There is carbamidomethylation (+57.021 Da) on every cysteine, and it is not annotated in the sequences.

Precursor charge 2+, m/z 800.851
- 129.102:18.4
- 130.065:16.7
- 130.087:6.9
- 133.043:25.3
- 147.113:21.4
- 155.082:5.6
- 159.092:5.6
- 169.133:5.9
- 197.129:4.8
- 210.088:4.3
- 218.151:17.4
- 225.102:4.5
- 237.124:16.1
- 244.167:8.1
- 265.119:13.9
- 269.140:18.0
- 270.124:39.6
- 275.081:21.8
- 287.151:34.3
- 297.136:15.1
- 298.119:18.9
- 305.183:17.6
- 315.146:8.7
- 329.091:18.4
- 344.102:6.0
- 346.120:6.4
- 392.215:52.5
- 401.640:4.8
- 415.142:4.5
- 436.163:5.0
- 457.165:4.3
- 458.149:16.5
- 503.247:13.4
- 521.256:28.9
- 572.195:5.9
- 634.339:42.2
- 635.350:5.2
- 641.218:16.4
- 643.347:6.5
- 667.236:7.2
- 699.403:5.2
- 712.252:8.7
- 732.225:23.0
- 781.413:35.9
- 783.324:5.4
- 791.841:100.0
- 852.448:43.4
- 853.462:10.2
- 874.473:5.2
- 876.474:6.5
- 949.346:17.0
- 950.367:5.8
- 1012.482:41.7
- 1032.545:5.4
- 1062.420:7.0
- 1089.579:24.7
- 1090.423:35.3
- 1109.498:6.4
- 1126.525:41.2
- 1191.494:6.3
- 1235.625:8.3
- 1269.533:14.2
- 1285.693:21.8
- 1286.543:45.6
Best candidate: QWCNCAFLESSAK, very high
Modifications: only the fixed ones; Molecular formula: C68H101N19O22S2; Calculated monoisotopic mass: 1599.6810 Da; Intensity explained: 68%; Bonds covered: 11 of 12; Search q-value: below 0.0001
Marked peaks: 129.10 [y1-H2O], 130.09 [y1-NH3], 133.04 [imm. C(cam)], 147.11 [y1], 159.09 [imm. W], 218.15 [y2], 275.08 [internal CN], 287.15 [a2], 297.14 [b2-H2O], 298.12 [b2-NH3], 305.18 [y3], 315.15 [b2], 346.12 [internal NCA], 392.22 [y4], 457.17 [b3-H2O], 458.15 [b3-NH3], 503.25 [y5-H2O], 521.26 [y5], 572.20 [b4-NH3], 634.34 [y6], 732.23 [b5-NH3], 781.41 [y7], 791.84 [parent-H2O++], 852.45 [y8], 949.35 [b7-H2O], 1012.48 [y9], 1062.42 [b8-H2O], 1109.50 [y10-NH3], 1126.53 [y10], 1269.53 [y11-NH3], 1286.54 [y11]

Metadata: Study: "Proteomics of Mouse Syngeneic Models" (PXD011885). Organism of origin: Mus musculus. Conditions of this sample: strain: A20; tumor type: B cell lymphoma; extract: membrane-enriched fraction. The sample was digested using trypsin. Instrument: Q Exactive, HCD.